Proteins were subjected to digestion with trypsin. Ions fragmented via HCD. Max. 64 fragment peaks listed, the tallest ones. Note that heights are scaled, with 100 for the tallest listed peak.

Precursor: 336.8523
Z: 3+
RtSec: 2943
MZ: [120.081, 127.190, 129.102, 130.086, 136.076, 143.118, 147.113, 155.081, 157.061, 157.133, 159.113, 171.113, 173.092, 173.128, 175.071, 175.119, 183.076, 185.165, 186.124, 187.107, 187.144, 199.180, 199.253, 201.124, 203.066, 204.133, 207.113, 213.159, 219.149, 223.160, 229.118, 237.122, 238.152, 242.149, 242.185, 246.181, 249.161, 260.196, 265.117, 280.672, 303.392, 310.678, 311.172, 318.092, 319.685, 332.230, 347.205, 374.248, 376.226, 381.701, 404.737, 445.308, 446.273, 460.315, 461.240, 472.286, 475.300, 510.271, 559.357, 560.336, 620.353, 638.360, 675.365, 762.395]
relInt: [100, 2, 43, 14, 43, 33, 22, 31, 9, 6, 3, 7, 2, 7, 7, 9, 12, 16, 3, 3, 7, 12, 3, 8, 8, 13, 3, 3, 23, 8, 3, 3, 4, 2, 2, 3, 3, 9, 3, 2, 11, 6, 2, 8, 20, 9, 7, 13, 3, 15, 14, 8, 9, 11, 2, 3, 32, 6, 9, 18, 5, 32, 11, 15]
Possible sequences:
- FVSDDLKGK (secure, 99%)
Formula: C45H73N11O15 | Monoisotopic mass: 1007.5288 Da | Precursor mass error: +6.2 ppm | Matched intensity: 41% | Bond coverage: 7 of 8 | Neutral mass: 1007.535 Da
Peaks accounted for: 120.081 is Imm-F | 129.102 is y1-H2O | 219.149 is a2 | 147.113 is y1 | 560.336 is y5 | 762.395 is y7 | 381.701 is y7²⁺ | 130.086 is y1-NH3 | 204.133 is y2 | 675.365 is y6 | 332.230 is y3 | 445.308 is y4 | 223.160 is y4²⁺ | 318.092 is internal SDD | 186.124 is y2-H2O | 187.107 is y2-NH3 | 280.672 is y5²⁺